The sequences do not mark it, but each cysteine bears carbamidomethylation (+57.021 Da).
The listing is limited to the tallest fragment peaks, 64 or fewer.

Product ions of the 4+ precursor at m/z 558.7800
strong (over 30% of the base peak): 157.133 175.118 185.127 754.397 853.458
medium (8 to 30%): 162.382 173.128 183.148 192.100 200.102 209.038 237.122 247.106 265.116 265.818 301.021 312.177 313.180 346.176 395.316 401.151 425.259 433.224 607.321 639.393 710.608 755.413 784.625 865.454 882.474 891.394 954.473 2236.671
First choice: AIEPDREAYSAFQDTLLHR, 0.90
Modified residues: none; Formula: C98H150N28O32; Explained intensity: 37%; Bonds covered: 6 of 18; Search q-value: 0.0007; Protein match: nicotinamidase (pncA, A0A0K2GGY0); Organism: Nitrospira moscoviensis; Neutral mass: 2231.091 Da
Identified fragments:
175.12	y1
312.18	y2
425.26	y3
639.39	y5
882.47	y7
185.13	b2
865.45	y7-NH3
433.22	y7-NH3++
157.13	a2

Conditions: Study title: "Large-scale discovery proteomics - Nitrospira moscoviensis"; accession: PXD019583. The sample was obtained from Nitrospira moscoviensis. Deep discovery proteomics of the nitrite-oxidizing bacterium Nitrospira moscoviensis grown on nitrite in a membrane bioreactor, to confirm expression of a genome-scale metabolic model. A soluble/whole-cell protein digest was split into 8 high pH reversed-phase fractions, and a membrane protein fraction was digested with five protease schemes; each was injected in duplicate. Experimental condition: run type: fraction series; strain: M-1; genome: NZ_CP011801.1; material: cells; medium: NOB mineral salts medium with nitrite; setting: membrane bioreactor, steady state; extract: soluble protein fraction, high pH reversed-phase fractionated; fraction: high pH fraction 5. Digestion was done with trypsin. These spectra were measured on Q Exactive.